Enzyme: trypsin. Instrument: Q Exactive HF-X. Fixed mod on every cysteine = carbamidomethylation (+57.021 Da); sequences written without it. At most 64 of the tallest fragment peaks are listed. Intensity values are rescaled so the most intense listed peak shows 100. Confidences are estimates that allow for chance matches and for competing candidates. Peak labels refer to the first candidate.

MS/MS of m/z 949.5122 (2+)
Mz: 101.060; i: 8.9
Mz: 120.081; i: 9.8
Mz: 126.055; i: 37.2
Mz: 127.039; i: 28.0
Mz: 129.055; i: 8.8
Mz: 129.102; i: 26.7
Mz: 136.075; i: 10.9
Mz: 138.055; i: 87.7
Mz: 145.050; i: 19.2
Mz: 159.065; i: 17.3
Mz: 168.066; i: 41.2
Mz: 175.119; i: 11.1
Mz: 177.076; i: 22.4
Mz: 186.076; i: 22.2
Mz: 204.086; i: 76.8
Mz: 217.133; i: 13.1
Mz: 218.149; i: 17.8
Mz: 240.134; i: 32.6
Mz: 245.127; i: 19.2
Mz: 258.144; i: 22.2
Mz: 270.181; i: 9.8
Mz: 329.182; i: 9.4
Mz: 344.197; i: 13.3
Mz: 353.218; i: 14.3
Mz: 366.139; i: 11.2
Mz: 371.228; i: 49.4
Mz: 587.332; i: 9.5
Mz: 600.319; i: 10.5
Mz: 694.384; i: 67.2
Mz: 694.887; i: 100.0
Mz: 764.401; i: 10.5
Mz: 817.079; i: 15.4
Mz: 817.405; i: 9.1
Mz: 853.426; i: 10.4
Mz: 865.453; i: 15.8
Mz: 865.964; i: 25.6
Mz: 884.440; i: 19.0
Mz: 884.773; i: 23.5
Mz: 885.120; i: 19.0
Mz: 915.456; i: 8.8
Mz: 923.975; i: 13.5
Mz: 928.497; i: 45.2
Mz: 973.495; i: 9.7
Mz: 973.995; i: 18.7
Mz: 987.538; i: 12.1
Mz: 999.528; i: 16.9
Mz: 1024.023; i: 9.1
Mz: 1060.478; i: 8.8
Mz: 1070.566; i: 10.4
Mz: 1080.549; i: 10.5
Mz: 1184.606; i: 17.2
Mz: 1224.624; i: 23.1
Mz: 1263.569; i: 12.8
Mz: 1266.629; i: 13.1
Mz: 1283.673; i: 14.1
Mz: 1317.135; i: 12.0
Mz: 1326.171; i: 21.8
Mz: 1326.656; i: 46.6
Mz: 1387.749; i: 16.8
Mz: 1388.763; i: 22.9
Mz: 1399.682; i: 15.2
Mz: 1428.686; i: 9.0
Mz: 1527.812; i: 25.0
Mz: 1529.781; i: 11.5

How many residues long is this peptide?
It has 17 residues.

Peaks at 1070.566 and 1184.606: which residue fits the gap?
Peak-to-peak difference 114.040; matches asparagine (N), residue mass 114.043.

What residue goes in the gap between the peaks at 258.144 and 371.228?
Difference 113.084, in line with leucine or isoleucine (L/I) (residue mass 113.084).

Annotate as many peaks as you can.
ion	m/z
y2+ +AK	218.149
y8+	928.497
y9+ +A	999.528
y10+ +A	1070.566
y11+ +N	1184.606
y12+ +V	1283.673
y14+ +PF	1527.812
y14++	764.401
b2+ +EK	258.144
b3+ +L	371.228
y1-H2O+	129.102
y3-H2O+	329.182
b2-H2O+	240.134
b3-H2O+	353.218
internal PFV	344.197
imm. F	120.081

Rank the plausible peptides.
EKLPFVNAAPIEELEAK - 0.99

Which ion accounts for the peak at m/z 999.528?
m/z 999.528 is assigned as y9+, that is, the last 9 residues (APIEELEAK), charge 1+.

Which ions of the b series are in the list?
b2 and b3.

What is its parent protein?
serine--tRNA ligase (DPMN_004336, A0A9D4MSH3, Dreissena polymorpha), residues 465 to 481.